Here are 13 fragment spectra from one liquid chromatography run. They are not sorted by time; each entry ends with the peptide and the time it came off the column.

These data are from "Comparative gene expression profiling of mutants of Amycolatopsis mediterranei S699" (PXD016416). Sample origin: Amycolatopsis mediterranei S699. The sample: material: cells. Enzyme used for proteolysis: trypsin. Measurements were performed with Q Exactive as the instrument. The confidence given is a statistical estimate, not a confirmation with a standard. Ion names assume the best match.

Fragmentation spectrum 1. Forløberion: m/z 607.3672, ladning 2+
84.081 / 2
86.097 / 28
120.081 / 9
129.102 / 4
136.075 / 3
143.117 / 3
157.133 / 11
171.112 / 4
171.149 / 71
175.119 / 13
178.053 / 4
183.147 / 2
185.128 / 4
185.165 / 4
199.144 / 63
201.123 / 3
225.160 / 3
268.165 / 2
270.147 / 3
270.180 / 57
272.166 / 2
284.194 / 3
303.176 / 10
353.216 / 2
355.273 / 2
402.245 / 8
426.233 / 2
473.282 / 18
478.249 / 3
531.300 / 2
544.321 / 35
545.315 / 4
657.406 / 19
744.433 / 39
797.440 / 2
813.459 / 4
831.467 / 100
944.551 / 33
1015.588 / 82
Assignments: y1+ = 175.119, y3+ = 303.176, y4+ = 402.245, y5+ = 473.282, y6+ = 544.321, y7+ = 657.406, y8+ = 744.433, y9+ = 831.467, y10+ = 944.551, y11+ = 1015.588, b2+ = 199.144, b3+ = 270.180, y9-H2O+ = 813.459, a2+ = 171.149, int VA-CO = 143.117, int AL-CO = 157.133, int VA = 171.112, int AL = 185.128, int LS = 201.123, int VAL = 284.194, immonium L/I = 86.097
Match: VVALSSLAAVGAR - 99%
Elution time: 43.3 minutes

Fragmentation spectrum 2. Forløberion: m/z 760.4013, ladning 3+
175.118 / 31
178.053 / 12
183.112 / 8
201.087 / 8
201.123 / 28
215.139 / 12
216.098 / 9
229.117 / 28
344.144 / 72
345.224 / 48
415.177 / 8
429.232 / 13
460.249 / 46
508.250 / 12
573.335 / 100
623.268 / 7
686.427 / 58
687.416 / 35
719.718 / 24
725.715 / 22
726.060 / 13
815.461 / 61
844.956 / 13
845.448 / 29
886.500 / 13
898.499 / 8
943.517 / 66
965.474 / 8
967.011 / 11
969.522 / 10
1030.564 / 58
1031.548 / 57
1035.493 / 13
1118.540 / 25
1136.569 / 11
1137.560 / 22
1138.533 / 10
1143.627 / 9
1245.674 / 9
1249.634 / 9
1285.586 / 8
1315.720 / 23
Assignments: y1+ = 175.118, y3+ = 345.224, y4+ = 460.249, y5+ = 573.335, y6+ = 686.427, y7+ = 815.461, y8+ = 886.500, y9+ = 943.517, y10+ = 1030.564, y11+ = 1143.627, y13+ = 1315.720, b2+ = 229.117, b3+ = 344.144, b10+ = 1035.493, b11+ = 1136.569, b12+ = 1249.634, b11-H2O+ = 1118.540, a2+ = 201.123, int AE = 201.087, int TL = 215.139, int SGA = 216.098
Match: LDDIAADHIATLSGAEILDAVR - 99%
Elution time: 53.2 minutes

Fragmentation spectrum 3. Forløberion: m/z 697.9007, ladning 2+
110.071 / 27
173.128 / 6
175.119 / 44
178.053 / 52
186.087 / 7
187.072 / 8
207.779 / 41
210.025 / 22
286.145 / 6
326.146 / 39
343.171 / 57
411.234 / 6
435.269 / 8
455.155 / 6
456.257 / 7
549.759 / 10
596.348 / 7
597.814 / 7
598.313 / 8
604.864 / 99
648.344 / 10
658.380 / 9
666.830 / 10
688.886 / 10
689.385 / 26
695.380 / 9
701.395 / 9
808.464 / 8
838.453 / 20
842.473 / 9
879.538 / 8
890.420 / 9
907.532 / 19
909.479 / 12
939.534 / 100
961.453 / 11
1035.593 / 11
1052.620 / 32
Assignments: y1+ = 175.119, y8+ = 842.473, y9+ = 939.534, y10+ = 1052.620, y11++ = 604.864, b2+ = 187.072, b3+ = 343.171, b4+ = 456.257, b7+ = 695.380, b8+ = 808.464, b9+ = 907.532, b10+ = 1035.593, y11-NH3++ = 596.348, b3-NH3+ = 326.146, a9+ = 879.538, parent-H2O++ = 688.886, parent-NH3++ = 689.385, int QG = 186.087
Match: ADRLPAALVQGQR - 99%
Elution time: 34.2 minutes

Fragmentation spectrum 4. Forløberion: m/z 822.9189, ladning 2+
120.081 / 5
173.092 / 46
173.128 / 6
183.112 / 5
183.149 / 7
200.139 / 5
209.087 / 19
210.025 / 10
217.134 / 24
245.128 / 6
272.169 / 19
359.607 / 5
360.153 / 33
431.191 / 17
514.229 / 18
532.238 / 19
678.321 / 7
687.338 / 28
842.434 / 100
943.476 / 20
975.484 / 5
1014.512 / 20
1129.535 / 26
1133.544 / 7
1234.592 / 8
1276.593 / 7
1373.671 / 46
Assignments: y2+ = 272.169, y8+ = 842.434, y9+ = 943.476, y10+ = 1014.512, y11+ = 1129.535, y12+ = 1276.593, y13++ = 687.338, b2+ = 173.092, b14+ = 1373.671, y13-H2O++ = 678.321, int PF-CO = 217.134, int PF = 245.128, int PFD = 360.153, int PFDA = 431.191, int PFDAT = 532.238, immonium F = 120.081
Match: TAVPFDATPTAATEPR - 99%
Elution time: 44.7 minutes

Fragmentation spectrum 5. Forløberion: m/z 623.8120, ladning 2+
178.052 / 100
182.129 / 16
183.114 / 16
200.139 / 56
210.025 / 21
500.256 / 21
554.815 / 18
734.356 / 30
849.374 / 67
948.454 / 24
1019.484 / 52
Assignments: y4+ = 500.256, y6+ = 734.356, y7+ = 849.374, y8+ = 948.454, y9+ = 1019.484, a2+ = 200.139
Match: QVAVDYASHTR - 99%
Elution time: 26.7 minutes

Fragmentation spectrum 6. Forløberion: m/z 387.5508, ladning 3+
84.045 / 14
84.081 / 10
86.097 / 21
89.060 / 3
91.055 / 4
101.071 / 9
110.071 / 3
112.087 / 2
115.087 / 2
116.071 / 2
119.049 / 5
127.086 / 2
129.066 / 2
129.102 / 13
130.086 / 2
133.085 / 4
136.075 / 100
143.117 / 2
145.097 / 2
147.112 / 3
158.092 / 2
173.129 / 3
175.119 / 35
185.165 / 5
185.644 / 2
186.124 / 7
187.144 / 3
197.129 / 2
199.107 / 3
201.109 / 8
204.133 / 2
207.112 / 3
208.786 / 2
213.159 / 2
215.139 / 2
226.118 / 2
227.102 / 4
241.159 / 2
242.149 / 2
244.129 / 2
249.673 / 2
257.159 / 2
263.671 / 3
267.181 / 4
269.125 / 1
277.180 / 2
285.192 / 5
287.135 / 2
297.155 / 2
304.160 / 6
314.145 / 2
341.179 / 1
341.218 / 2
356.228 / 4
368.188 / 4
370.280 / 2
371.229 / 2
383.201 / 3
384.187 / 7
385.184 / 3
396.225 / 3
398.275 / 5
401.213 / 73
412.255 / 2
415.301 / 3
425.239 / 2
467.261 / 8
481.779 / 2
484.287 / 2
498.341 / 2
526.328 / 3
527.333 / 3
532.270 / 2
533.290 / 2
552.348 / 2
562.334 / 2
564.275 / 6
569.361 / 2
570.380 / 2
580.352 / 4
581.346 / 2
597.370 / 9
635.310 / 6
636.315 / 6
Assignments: y1+ = 175.119, y2+ = 304.160, y3+ = 401.213, y3++ = 201.109, y4+ = 564.275, y5+ = 635.310, b2+ = 186.124, b3+ = 285.192, b4+ = 398.275, b5+ = 526.328, b5++ = 263.671, b6+ = 597.370, y1-NH3+ = 158.092, y2-NH3+ = 287.135, y3-H2O+ = 383.201, y3-NH3+ = 384.187, b3-H2O+ = 267.181, a4+ = 370.280, a5+ = 498.341, int VI-CO = 185.165, int PE-CO = 199.107, int VI = 213.159, int PE = 227.102, int IQ = 242.149, int VIQ = 341.218, int VIQA = 412.255, immonium E-H2O = 84.045, immonium K-NH3 = 84.081, immonium L/I = 86.097, immonium Q = 101.071, immonium R-NH3 = 112.087, immonium Y = 136.075
Match: GKVIQAYPER - 99%
Elution time: 34.8 minutes

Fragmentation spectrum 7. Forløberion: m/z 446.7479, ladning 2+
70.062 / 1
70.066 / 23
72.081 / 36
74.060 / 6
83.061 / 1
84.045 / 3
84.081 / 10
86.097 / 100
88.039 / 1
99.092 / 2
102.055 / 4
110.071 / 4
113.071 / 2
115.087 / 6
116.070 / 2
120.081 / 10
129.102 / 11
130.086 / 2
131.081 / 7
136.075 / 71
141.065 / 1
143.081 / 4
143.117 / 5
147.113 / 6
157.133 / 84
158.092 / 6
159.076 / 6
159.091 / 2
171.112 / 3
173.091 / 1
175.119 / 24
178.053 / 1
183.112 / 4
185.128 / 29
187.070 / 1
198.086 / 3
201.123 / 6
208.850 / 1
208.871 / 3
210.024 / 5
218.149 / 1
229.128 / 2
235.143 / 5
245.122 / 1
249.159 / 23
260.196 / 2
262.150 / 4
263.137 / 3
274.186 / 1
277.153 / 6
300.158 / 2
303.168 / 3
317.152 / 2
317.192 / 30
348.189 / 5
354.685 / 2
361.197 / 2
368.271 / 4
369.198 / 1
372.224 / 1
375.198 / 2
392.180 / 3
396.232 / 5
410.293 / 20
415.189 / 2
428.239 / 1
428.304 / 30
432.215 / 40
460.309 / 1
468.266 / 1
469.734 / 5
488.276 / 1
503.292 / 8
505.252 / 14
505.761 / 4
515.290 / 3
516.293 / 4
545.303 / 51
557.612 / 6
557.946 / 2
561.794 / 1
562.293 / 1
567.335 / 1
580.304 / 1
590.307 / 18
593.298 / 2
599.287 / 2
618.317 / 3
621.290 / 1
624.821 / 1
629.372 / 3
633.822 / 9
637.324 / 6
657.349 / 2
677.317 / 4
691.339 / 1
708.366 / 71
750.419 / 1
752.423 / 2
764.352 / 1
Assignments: y1+ = 175.119, y3+ = 317.192, y4+ = 432.215, y5+ = 545.303, y6+ = 708.366, y6++ = 354.685, b2+ = 185.128, b3+ = 348.189, y1-NH3+ = 158.092, y2-NH3+ = 229.128, y4-NH3+ = 415.189, y6-NH3+ = 691.339, a2+ = 157.133, int AA-CO = 115.087, int AA = 143.081, int DA-CO = 159.076, int DA = 187.070, int LY-CO = 249.159, int LY = 277.153, int YLD = 392.180, immonium L/I = 86.097, immonium D = 88.039, immonium Y = 136.075
Match: ALYLDAAR - 98%
Elution time: 42.1 minutes

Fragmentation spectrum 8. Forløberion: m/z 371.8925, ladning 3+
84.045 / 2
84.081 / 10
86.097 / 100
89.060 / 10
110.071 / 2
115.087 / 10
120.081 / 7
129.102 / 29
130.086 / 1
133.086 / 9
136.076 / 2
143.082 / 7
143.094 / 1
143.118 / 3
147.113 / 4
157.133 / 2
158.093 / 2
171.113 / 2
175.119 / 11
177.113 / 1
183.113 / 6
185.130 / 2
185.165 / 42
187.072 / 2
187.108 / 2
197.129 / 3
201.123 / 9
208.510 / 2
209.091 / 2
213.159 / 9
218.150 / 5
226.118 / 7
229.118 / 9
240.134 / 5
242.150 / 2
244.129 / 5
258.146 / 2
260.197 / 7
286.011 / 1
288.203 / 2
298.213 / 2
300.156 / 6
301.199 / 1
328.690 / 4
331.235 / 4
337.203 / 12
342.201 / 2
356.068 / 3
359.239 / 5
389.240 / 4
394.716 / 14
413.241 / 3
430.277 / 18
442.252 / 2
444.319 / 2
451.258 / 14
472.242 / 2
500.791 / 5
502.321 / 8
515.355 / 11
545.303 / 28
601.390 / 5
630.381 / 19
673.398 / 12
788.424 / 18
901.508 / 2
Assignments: y1+ = 175.119, y2+ = 288.203, y3+ = 359.239, y4+ = 430.277, y5+ = 545.303, y6+ = 673.398, y6++ = 337.203, y7+ = 788.424, y7++ = 394.716, y8+ = 901.508, y8++ = 451.258, y9++ = 500.791, b2+ = 213.159, y1-NH3+ = 158.093, y6-NH3++ = 328.690, y8-H2O++ = 442.252, a2+ = 185.165, int AA-CO = 115.087, int AA = 143.082, int AL-CO = 157.133, int AL = 185.130, int DA = 187.072, int DK = 244.129, int LDKD = 472.242, immonium K-NH3 = 84.081, immonium L/I = 86.097
Match: LVLDKDAALR - 99%
Likely co-fragmented peptide: LDALLAK (2+), giving y1+ = 147.113, y2+ = 218.150, b2+ = 229.118, b3+ = 300.156, y3+ = 331.235, b4+ = 413.241, y4+ = 444.319, y5+ = 515.355, y6+ = 630.381
Elution time: 33.4 minutes

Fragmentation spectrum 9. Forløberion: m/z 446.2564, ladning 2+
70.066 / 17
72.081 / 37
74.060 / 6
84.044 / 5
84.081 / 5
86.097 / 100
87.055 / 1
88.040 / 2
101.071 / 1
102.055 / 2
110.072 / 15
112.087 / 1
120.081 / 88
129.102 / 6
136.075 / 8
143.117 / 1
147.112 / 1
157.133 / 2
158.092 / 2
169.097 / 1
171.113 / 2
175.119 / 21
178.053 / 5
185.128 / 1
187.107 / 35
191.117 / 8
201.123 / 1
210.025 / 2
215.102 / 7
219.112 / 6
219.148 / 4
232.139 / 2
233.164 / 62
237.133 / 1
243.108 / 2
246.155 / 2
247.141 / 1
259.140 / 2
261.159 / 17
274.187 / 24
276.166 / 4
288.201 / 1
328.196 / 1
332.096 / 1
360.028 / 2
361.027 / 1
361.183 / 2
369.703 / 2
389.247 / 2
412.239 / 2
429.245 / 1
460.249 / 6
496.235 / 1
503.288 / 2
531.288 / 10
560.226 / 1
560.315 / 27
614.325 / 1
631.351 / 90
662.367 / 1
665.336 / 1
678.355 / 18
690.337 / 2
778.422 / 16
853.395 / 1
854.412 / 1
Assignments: y1+ = 175.119, y2+ = 276.166, y3+ = 389.247, y4+ = 503.288, y5+ = 560.315, y6+ = 631.351, y7+ = 778.422, b2+ = 261.159, y1-NH3+ = 158.092, y2-NH3+ = 259.140, y6-NH3+ = 614.325, a2+ = 233.164, int FA-CO = 191.117, int FA = 219.112, int AGN = 243.108, immonium T = 74.060, immonium L/I = 86.097, immonium N = 87.055, immonium R-NH3 = 112.087, immonium F = 120.081
Match: LFAGNLTR - 99%
Elution time: 35.1 minutes

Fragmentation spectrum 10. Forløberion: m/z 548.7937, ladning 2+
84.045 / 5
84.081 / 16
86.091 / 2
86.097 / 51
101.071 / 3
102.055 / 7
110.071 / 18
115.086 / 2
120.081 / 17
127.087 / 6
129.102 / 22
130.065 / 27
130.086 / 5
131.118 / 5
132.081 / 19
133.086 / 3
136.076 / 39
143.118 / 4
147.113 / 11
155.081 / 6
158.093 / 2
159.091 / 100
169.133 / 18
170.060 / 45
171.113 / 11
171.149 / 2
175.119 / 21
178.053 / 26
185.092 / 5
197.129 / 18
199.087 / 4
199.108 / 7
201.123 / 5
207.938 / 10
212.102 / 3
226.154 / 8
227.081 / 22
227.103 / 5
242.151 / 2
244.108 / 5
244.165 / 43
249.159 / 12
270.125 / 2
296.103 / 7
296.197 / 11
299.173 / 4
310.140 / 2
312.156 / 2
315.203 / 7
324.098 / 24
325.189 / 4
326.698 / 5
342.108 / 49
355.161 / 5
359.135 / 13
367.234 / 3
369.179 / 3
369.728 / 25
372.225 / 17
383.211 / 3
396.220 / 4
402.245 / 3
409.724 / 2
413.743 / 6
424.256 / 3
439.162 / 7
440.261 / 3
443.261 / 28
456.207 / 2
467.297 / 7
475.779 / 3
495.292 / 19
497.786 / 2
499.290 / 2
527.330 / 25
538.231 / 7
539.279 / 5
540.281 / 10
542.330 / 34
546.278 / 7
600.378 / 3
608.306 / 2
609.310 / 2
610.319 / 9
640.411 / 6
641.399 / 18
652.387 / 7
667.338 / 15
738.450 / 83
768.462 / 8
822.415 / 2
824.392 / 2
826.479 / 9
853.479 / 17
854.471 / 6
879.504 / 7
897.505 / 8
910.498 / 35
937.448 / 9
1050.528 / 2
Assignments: y1+ = 147.113, y2+ = 244.165, y3+ = 315.203, y4+ = 372.225, y5+ = 443.261, y6+ = 542.330, y7+ = 641.399, y8+ = 738.450, y8++ = 369.728, y9+ = 853.479, y10+ = 910.498, b2+ = 244.108, b3+ = 359.135, y1-H2O+ = 129.102, y1-NH3+ = 130.086, y2-H2O+ = 226.154, parent-NH3++ = 540.281, int PVV = 296.197, int VAGA = 299.173, int DPV = 312.156, int PVVA = 367.234, int GDPV = 369.179, int PVVAG = 424.256, int PVVAGA = 495.292, immonium K-NH3 = 84.081, immonium W = 159.091
Match: WGDPVVAGAPK - 99%
Elution time: 35.9 minutes

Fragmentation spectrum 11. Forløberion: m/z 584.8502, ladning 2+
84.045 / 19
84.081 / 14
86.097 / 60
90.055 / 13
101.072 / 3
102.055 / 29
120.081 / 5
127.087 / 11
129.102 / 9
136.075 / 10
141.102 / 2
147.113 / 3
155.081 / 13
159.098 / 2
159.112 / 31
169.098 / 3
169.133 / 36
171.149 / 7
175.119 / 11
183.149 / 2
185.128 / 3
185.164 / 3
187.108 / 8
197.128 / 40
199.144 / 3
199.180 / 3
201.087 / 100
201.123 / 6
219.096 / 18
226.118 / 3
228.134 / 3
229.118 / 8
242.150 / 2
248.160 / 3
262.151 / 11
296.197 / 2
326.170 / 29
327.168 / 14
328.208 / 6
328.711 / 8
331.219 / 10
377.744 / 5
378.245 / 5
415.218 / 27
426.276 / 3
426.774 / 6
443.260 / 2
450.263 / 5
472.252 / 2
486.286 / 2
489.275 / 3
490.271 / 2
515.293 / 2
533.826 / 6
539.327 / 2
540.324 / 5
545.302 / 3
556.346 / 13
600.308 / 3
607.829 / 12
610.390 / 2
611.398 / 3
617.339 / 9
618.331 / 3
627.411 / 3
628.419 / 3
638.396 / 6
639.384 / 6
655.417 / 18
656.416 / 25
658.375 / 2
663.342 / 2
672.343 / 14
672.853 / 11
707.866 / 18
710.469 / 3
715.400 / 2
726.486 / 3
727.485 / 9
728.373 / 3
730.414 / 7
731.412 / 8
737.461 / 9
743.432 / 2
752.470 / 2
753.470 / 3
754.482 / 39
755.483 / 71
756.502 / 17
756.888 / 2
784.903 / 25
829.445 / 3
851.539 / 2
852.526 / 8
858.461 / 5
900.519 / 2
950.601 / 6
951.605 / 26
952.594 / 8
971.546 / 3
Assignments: y1+ = 90.055, y2+ = 219.096, y4+ = 415.218, b4+ = 443.260, b5+ = 556.346, b6+ = 655.417, b6++ = 328.208, b7+ = 754.482, b7++ = 377.744, b8+ = 851.539, b8++ = 426.276, b9+ = 950.601, b10++ = 540.324, y2-H2O+ = 201.087, b5-NH3+ = 539.327, b6-NH3+ = 638.396, b7-NH3+ = 737.461, a7+ = 726.486, int VVP = 296.197, int PVE = 326.170, immonium E-H2O = 84.045, immonium K-NH3 = 84.081, immonium L/I = 86.097, immonium E = 102.055
Match: KTVNIVVPVEA - 99%
Elution time: 49.1 minutes

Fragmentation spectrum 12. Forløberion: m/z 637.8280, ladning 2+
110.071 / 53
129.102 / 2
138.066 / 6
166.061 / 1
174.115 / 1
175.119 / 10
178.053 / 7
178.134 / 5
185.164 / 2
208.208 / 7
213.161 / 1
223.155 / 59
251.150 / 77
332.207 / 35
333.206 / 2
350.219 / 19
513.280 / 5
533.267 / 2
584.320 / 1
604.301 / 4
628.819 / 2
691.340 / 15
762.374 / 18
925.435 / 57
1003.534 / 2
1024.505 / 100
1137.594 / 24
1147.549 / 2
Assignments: y1+ = 175.119, y5+ = 533.267, y6+ = 604.301, y7+ = 691.340, y8+ = 762.374, y9+ = 925.435, y10+ = 1024.505, y11+ = 1137.594, b2+ = 251.150, b3+ = 350.219, b4+ = 513.280, b5+ = 584.320, b3-H2O+ = 332.207, a2+ = 223.155, parent-H2O++ = 628.819, int LV-CO = 185.164, int LV = 213.161, immonium H = 110.071
Match: HLVYASAAASER - 99%
Elution time: 28.2 minutes

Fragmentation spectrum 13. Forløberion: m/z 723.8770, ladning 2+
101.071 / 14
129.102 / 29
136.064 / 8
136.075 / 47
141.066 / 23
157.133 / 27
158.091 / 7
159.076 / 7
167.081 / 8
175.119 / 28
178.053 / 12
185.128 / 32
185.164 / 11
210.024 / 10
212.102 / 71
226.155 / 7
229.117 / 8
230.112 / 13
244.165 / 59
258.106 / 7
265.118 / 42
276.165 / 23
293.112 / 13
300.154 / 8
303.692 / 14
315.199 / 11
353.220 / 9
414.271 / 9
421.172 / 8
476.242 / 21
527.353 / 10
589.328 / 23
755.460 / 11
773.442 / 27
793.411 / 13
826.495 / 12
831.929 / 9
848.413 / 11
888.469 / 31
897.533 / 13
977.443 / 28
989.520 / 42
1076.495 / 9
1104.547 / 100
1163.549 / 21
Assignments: y1+ = 175.119, y2+ = 276.165, y4+ = 476.242, y5+ = 589.328, y7+ = 773.442, y8+ = 888.469, y9+ = 989.520, y10+ = 1104.547, b2+ = 159.076, b3+ = 230.112, y1-NH3+ = 158.091, b2-H2O+ = 141.066, b3-H2O+ = 212.102, int AI-CO = 157.133, int AI = 185.128, int ID = 229.117, int AID = 300.154
Match: GTAIDTDALLAETR - 99%
Elution time: 50.4 minutes